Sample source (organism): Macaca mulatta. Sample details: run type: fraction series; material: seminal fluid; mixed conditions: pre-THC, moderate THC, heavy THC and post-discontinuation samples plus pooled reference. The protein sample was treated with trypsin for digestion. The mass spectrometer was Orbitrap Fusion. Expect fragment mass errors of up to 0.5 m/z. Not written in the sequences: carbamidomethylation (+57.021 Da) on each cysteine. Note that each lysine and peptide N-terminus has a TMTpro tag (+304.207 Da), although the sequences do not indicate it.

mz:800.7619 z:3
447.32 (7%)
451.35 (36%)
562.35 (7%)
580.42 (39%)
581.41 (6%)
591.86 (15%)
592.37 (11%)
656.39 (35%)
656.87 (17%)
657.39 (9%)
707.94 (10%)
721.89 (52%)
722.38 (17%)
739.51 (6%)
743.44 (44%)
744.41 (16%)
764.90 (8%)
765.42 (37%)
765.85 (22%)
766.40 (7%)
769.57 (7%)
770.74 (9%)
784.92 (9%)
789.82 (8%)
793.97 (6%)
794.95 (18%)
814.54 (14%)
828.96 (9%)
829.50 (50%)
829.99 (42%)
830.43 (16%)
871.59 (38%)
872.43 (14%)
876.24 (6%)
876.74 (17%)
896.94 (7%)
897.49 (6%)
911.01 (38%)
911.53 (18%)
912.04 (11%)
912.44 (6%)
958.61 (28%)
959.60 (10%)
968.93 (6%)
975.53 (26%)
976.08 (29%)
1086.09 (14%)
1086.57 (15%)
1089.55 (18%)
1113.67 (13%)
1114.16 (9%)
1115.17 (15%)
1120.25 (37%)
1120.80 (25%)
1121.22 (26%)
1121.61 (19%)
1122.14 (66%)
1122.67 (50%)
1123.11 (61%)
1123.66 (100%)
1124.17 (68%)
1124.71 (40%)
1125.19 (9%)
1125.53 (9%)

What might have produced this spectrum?
KGVCEEMSGAYEK (firm)

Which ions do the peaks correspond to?
- 447.32: b3 2+
- 451.35: y1
- 562.35: y2-H2O
- 580.42: y2
- 581.41: y2 M+1
- 591.86: b5 2+
- 656.39: b6 2+
- 721.89: b7 2+
- 743.44: y3
- 744.41: y3 M+1
- 765.42: b8 2+
- 793.97: b9 2+
- 814.54: y4
- 829.50: b10 2+
- 871.59: y5
- 872.43: y5 M+1
- 911.01: b11 2+
- 958.61: y6
- 959.60: y6 M+1
- 975.53: b12 2+
- 1089.55: y7

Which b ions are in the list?
b3, b5, b6, b7, b8, b9, b10, b11 and b12.

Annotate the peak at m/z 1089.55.
Peak m/z 1089.55 -> y7: the last 7 residues (MSGAYEK), charge 1+.